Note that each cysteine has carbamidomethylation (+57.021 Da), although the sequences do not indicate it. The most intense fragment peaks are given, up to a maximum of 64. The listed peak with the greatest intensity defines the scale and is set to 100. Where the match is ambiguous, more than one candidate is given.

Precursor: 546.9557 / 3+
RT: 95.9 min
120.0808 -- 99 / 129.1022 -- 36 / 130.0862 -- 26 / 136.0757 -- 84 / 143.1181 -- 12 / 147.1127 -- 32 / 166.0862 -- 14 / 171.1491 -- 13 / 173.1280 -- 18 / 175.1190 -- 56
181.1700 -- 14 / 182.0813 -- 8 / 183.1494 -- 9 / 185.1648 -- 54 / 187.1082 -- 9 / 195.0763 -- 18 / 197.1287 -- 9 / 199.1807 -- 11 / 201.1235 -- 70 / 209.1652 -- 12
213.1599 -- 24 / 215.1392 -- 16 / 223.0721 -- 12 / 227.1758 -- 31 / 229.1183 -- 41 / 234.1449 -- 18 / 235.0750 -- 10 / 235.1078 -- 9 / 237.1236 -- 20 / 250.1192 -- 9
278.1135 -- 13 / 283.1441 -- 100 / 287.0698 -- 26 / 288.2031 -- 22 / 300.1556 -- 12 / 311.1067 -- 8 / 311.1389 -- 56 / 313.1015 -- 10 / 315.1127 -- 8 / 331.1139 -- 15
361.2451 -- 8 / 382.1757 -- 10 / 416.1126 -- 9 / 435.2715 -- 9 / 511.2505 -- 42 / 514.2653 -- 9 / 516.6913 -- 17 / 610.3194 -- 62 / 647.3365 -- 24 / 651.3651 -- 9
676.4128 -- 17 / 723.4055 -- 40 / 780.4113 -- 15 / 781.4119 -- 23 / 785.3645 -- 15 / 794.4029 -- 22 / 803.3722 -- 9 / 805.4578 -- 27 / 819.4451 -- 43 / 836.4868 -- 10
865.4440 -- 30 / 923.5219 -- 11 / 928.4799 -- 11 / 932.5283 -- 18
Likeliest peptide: LVNGM[Oxidation]GQSLIVSW[Trp->Kynurenin]SK
Match probability: 90%
PTMs: oxidation on M5 and oxidation to kynurenine on W13
Error: +0.4 ppm
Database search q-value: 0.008
Residues the ladder does not order: L1-V2, N3-Q7, S12-W13
Identified fragments: 610.32 (y5), 185.16 (a2), 511.25 (y4), 723.41 (y6), 129.10 (y1-18), 147.11 (y1), 130.09 (y1-17), 213.16 (b2), 234.14 (y2), 785.36 (b8-18), 923.52 (y8), 836.49 (y7), 803.37 (b8)

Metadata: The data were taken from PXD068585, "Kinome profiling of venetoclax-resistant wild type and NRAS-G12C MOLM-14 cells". Source organism: Homo sapiens. Sample conditions: strain: MOLM-14; material: cells; genotype: NRAS G12C; extract: multiplexed kinase inhibitor bead enrichment. Digestion of the proteins employed trypsin. Acquired on Q Exactive HF with HCD.